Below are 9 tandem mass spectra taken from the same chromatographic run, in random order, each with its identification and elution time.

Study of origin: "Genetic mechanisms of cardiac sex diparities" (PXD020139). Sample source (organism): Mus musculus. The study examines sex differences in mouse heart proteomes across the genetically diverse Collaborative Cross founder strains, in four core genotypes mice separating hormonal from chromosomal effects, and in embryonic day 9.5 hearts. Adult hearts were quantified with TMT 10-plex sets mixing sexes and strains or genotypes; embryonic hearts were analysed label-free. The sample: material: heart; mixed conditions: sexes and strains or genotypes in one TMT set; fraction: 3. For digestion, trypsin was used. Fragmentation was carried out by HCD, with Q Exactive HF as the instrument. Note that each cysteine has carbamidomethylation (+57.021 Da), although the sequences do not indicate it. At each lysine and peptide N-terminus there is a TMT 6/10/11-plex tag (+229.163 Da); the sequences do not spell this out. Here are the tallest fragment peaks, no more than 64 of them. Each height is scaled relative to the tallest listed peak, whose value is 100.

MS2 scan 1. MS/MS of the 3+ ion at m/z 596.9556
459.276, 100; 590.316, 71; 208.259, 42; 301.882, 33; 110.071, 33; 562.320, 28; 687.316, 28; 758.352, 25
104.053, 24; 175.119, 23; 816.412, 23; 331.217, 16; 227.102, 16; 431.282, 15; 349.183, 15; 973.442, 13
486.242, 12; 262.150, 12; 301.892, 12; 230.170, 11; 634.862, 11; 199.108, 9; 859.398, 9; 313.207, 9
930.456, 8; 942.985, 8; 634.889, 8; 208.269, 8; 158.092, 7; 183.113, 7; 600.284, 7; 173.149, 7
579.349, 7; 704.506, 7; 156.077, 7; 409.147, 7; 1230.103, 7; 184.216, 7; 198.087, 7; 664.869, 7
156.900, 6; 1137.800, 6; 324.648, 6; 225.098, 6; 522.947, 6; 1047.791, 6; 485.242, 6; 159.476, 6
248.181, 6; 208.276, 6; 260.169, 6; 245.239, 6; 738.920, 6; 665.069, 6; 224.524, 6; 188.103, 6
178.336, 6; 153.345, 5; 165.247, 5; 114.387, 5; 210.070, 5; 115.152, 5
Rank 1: TQMPENTASNHSSR (prob. 0.99)
Peak assignments: b2 459.276, b3 590.316, imm(H) 110.071, a3 562.320, y6 687.316, y7 758.352, imm(M) 104.053, y1 175.119, b5 816.412, b1 331.217, int PE 227.102, a2 431.282, y3 349.183, y9 973.442, y4 486.242, y2 262.150, intact tag 230.170, int PE-CO 199.108, y8 859.398, b6 930.456, y1-NH3 158.092, y5 600.284, int HS 225.098
Recorded at 28.3 min

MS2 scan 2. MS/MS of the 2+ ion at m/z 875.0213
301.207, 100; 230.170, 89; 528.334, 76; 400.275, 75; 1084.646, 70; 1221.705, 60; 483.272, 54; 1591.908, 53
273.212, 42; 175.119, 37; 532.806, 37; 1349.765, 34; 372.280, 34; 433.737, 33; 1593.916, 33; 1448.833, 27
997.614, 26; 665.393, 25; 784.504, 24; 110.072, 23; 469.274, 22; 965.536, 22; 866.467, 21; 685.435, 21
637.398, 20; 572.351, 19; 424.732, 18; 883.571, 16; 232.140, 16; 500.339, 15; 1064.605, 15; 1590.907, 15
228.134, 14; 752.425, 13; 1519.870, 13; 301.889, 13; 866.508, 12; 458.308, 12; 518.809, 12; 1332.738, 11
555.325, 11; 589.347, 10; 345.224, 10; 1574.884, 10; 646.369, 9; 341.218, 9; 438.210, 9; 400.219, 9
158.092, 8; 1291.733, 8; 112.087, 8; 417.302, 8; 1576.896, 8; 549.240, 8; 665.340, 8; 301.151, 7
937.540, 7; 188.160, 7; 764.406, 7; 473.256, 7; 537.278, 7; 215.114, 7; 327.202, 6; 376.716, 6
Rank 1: AVQHSNVVINLIGR (prob. 0.99)
Peak assignments: b1 301.207, intact tag 230.170, b3 528.334, b2 400.275, y10 1084.646, y11 1221.705, b7++ 483.272, a1 273.212, y1 175.119, b8++ 532.806, y12 1349.765, a2 372.280, y13 1448.833, y9 997.614, b4 665.393, y7 784.504, imm(H) 110.072, b7 965.536, b6 866.467, y6 685.435, a4 637.398, y5 572.351, y8 883.571, y2 232.140, a3 500.339, b8 1064.605, int VQ 228.134, b5 752.425, precursor-NH3++ 866.508, y4 458.308, y12-NH3 1332.738, y5-NH3 555.325, b9++ 589.347, y3 345.224, b10++ 646.369, int INL 341.218, int HSNV 438.210, int SNVV 400.219, y1-NH3 158.092, b10 1291.733, imm(R-NH3) 112.087, int SNV 301.151, a7 937.540, y2-NH3 215.114, int VIN 327.202
Recorded at 88.1 min

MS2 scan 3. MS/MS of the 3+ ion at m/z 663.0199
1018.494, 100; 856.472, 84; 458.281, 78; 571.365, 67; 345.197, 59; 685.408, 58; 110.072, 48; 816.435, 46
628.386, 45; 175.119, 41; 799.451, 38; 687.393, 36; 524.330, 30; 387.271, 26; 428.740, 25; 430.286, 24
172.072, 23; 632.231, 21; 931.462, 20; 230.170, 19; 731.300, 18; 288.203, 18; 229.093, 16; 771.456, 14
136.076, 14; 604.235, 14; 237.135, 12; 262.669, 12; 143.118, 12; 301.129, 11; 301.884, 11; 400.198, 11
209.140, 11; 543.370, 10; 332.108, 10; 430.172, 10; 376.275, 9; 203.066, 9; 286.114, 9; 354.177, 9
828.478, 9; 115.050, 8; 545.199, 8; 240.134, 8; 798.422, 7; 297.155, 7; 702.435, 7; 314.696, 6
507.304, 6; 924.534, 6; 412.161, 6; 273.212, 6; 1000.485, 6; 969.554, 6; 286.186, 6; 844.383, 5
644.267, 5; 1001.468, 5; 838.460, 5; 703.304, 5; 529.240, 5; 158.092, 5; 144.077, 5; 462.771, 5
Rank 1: DILGGNGISDEYHVIR (prob. 0.99)
Peak assignments: y8 1018.494, b7 856.472, b2 458.281, b3 571.365, b1 345.197, b5 685.408, imm(H) 110.072, y6 816.435, b4 628.386, y1 175.119, b6 799.451, y5 687.393, y4 524.330, y3 387.271, a2 430.286, int GN 172.072, y7 931.462, intact tag 230.170, y2 288.203, int GGN 229.093, a6 771.456, imm(Y) 136.076, int HV 237.135, y4++ 262.669, int YH 301.129, int YHV 400.198, int HV-CO 209.140, a3 543.370, int SDE 332.108, int EYH 430.172, int SD 203.066, int GGNG 286.114, a7 828.478, int GG 115.050, int DEYH 545.199, y6-H2O 798.422, y4-NH3 507.304, int EYH-H2O 412.161, y8-H2O 1000.485, b8 969.554, y8-NH3 1001.468, b7-H2O 838.460, int EYHV 529.240, y1-NH3 158.092, int GN-CO 144.077
Recorded at 100.9 min

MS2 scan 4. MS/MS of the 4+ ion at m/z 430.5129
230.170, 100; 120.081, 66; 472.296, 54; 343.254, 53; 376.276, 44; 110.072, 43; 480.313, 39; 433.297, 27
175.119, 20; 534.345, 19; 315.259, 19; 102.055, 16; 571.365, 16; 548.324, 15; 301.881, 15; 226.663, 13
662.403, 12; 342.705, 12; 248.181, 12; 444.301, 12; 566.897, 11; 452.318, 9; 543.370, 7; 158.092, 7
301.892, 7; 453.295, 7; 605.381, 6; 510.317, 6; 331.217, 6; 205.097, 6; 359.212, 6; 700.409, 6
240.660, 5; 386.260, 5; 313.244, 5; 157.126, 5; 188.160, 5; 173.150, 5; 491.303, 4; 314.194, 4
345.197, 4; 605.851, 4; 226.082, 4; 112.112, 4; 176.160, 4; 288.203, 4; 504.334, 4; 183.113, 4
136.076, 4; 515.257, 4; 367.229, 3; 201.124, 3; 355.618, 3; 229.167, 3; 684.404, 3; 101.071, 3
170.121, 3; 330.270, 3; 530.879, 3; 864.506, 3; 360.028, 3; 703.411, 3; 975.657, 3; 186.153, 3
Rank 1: LEVENKGDK (prob. 0.99)
Peak assignments: intact tag 230.170, b2 472.296, b1 343.254, y1 376.276, a1 315.259, imm(E) 102.055, b3 571.365, y3 548.324, a2 444.301, a3 543.370, y4++ 453.295, y5++ 510.317, b4 700.409, y2 491.303
Probable second peptide in the scan: IHFGATGK (3+), giving y2 433.297, b2 480.313, y3 534.345, y4 605.381, y5 662.403, b4 684.404
Recorded at 63.6 min

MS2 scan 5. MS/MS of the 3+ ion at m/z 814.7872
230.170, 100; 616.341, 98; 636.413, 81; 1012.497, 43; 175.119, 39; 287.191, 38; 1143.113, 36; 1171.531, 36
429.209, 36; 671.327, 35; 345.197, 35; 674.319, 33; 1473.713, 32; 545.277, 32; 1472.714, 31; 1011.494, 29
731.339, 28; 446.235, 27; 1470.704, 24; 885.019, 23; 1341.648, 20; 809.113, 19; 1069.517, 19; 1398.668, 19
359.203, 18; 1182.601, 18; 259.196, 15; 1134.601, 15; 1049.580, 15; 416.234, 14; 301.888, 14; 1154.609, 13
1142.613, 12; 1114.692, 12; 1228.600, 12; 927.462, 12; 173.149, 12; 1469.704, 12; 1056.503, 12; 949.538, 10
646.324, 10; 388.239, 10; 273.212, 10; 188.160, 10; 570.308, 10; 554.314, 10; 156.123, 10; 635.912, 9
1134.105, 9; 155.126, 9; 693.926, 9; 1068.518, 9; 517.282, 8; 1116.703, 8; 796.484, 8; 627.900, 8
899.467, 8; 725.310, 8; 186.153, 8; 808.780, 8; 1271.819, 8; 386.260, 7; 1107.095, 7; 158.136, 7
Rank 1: DAEEGPVEDTKPKPSR (prob. 0.99)
Peak assignments: intact tag 230.170, y7++ 636.413, y1 175.119, b9 1171.531, b1 345.197, b4 674.319, b3 545.277, b5 731.339, y12++ 885.019, precursor-NH3+++ 809.113, y3 359.203, y15++ 1049.580, b2 416.234, b7 927.462, b8 1056.503, y13++ 949.538, a4 646.324, a2 388.239, y8++ 693.926, a3 517.282, y5-NH3 796.484, y7-NH3++ 627.900, a7 899.467, precursor-H2O+++ 808.780, y7 1271.819
Recorded at 51.7 min

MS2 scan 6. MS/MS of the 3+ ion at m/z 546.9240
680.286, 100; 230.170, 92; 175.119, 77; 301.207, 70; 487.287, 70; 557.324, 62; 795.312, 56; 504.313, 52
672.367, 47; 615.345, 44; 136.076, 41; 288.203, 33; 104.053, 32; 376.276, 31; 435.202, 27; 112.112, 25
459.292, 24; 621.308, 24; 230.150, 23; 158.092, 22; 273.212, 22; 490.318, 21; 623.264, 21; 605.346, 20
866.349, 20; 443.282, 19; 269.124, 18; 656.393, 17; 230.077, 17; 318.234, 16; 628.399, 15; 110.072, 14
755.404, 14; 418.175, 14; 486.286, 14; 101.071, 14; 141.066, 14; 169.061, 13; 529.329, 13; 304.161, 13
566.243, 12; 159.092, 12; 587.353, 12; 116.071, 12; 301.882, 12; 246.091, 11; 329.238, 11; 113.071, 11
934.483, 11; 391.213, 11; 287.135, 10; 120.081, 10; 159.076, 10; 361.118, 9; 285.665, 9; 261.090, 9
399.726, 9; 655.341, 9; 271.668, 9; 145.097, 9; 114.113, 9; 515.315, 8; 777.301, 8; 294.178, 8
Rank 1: AWQGTADGGMMER (prob. 0.99)
Peak assignments: y6 680.286, intact tag 230.170, y1 175.119, b1 301.207, b2 487.287, y7 795.312, b4 672.367, b3 615.345, imm(M) 104.053, y3 435.202, a2 459.292, y1-NH3 158.092, a1 273.212, y5 623.264, y8 866.349, int DGG 230.077, b5-H2O 755.404, y3-NH3 418.175, imm(Q) 101.071, int GT-H2O 141.066, y2 304.161, y4 566.243, imm(W) 159.092, a3 587.353, int GGM 246.091, y2-NH3 287.135, int GT 159.076, int DGGM 361.118, int ME 261.090, b4-NH3 655.341, y7-H2O 777.301
Recorded at 78.8 min

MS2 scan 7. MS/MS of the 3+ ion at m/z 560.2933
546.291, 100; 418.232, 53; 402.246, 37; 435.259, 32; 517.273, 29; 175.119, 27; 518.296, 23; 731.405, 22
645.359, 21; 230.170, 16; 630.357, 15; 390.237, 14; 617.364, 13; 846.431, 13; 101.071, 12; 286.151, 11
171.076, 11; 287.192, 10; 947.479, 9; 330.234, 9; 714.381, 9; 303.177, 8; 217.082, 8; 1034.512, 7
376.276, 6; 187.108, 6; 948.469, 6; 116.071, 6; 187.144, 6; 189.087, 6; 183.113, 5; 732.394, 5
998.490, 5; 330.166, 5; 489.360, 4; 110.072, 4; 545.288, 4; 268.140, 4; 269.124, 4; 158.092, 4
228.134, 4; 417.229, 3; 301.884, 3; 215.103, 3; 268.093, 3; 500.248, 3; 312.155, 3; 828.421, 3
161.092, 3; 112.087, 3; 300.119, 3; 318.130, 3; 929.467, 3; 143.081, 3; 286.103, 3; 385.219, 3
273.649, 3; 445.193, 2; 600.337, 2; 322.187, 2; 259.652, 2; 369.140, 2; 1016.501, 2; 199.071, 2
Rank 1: GMQVSTDTLDVQR (prob. 0.99)
Peak assignments: b3 546.291, b2 418.232, y3 402.246, y4 517.273, y1 175.119, a3 518.296, y6 731.405, b4 645.359, intact tag 230.170, y5 630.357, a2 390.237, a4 617.364, y7 846.431, imm(Q) 101.071, y2-NH3 286.151, int ST-H2O 171.076, b1 287.192, y8 947.479, b5-H2O 714.381, y2 303.177, int TD 217.082, y9 1034.512, int VS 187.108, b7 948.469, int ST 189.087, b5 732.394, int DTL 330.166, y1-NH3 158.092, int QV 228.134, int DV 215.103, y4-NH3 500.248, int DTL-H2O 312.155, y7-H2O 828.421, int ST-CO 161.092, imm(R-NH3) 112.087, int TDT-H2O 300.119, int TDT 318.130, y8-H2O 929.467, y3-NH3 385.219, int DTLD 445.193, y9-H2O 1016.501, int TD-H2O 199.071
Recorded at 83.1 min

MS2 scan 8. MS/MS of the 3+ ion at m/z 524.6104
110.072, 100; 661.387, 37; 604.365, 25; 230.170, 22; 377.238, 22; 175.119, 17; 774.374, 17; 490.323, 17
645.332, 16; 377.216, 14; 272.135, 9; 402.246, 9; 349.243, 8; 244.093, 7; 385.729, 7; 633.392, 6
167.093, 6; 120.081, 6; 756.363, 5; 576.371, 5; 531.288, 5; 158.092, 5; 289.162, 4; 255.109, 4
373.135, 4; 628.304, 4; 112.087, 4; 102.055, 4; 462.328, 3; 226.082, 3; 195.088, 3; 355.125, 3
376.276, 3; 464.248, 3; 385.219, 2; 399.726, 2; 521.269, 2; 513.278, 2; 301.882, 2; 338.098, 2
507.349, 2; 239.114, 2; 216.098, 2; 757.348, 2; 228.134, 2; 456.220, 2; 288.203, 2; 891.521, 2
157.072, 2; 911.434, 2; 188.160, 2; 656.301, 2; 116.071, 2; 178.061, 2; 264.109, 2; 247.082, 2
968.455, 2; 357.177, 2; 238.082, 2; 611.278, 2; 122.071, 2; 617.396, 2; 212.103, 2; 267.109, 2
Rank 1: FLNGHENEINR (prob. 0.99)
Peak assignments: imm(H) 110.072, b4 661.387, b3 604.365, intact tag 230.170, b1 377.238, y1 175.119, y6 774.374, b2 490.323, y5 645.332, y2-NH3 272.135, y3 402.246, a1 349.243, int EN 244.093, a4 633.392, int GH-CO 167.093, imm(F) 120.081, y6-H2O 756.363, a3 576.371, y4 531.288, y1-NH3 158.092, y2 289.162, int ENE 373.135, y5-NH3 628.304, imm(R-NH3) 112.087, imm(E) 102.055, a2 462.328, int EN-H2O 226.082, int GH 195.088, int ENE-H2O 355.125, b6++ 464.248, y3-NH3 385.219, b5++ 399.726, b7++ 521.269, y4-H2O 513.278, int HE-CO 239.114, int EN-CO 216.098, y6-NH3 757.348, int LN 228.134, y7++ 456.220, y7 911.434, y8 968.455, int NEI 357.177, int HE 267.109
Recorded at 56.4 min

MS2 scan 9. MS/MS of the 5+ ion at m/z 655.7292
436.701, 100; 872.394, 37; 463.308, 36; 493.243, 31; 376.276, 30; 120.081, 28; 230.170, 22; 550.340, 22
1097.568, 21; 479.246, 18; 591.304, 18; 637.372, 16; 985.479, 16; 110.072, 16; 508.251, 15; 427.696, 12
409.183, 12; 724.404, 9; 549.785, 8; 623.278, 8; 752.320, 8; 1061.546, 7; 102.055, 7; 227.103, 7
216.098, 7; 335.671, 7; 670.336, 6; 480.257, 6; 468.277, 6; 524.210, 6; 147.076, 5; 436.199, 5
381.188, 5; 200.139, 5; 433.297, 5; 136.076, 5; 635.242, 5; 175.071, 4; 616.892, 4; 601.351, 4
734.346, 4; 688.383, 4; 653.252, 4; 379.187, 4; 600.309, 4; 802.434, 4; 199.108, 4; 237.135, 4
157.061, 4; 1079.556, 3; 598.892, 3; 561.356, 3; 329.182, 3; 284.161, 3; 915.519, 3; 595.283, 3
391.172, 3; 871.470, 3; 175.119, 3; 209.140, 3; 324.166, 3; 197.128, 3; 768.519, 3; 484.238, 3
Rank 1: THSDSDILTNIEDPSSHVPEFSSSSK (prob. 0.99)
Peak assignments: b6++ 436.701, b6 872.394, y2 463.308, b7++ 493.243, y1 376.276, imm(F) 120.081, intact tag 230.170, y3 550.340, y8 1097.568, b9-H2O++ 591.304, y4 637.372, b7 985.479, imm(H) 110.072, int PSSHV 508.251, b6-H2O++ 427.696, int PSSH 409.183, y5 724.404, b8++ 549.785, imm(E) 102.055, int PE 227.103, int TN 216.098, b4++ 335.671, b4 670.336, b2 468.277, int SS-CO 147.076, int SS 175.071, b5++ 379.187, b9++ 600.309, int PE-CO 199.108, int HV 237.135, int SS-H2O 157.061, y8-H2O 1079.556, int LTN 329.182, y6 871.470, int HV-CO 209.140, int SHV 324.166, int VP 197.128, b7-H2O++ 484.238
Recorded at 103.7 min